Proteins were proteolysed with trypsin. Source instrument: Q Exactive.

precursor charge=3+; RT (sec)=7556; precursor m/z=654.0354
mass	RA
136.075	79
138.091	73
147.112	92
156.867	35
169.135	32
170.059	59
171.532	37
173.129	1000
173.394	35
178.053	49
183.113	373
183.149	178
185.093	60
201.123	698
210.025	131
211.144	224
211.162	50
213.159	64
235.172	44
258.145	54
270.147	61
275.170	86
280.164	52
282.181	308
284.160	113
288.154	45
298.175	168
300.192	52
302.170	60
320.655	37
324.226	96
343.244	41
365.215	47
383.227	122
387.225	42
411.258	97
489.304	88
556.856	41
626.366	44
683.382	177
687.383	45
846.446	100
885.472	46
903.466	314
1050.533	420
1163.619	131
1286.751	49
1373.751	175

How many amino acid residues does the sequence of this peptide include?
Peptide length = 18 residues.

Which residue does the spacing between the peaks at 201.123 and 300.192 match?
They sit 99.069 apart, and that matches valine (V) (residue mass 99.068).

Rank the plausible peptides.
VTVTVSPLLFGYGHTLQK
Match confidence: firm, 99%
Other contenders: n/a

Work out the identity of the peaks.
147.112 -> y1 | 275.170 -> y2 | 138.091 -> y2^2 | 489.304 -> y4 | 626.366 -> y5 | 683.382 -> y6 | 846.446 -> y7 | 903.466 -> y8 | 1050.533 -> y9 | 1163.619 -> y10 | 1373.751 -> y12 | 687.383 -> y12^2 | 201.123 -> b2 | 300.192 -> b3 | 258.145 -> y2-NH3 | 183.113 -> b2-H2O | 282.181 -> b3-H2O | 383.227 -> b4-H2O | 173.129 -> a2 | 183.149 -> internal PL-CO | 185.093 -> internal SP | 211.144 -> internal PL | 270.147 -> internal TVS-H2O | 280.164 -> internal SPL-H2O | 284.160 -> internal VSP | 288.154 -> internal TVS | 298.175 -> internal SPL | 302.170 -> internal TVT | 324.226 -> internal PLL | 387.225 -> internal VTVS | 411.258 -> internal SPLL | 136.075 -> Imm-Y

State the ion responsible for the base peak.
m/z 173.129 is assigned as a2, that is, the first 2 residues (VT), charge 1+, minus CO.

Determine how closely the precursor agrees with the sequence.
+0.7 ppm, based on a calculated m/z of 654.0349.

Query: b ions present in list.
b2 and b3.

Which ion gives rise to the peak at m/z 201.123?
The ion observed at m/z 201.123 is b2. It represents the first 2 residues (VT), charge 1+.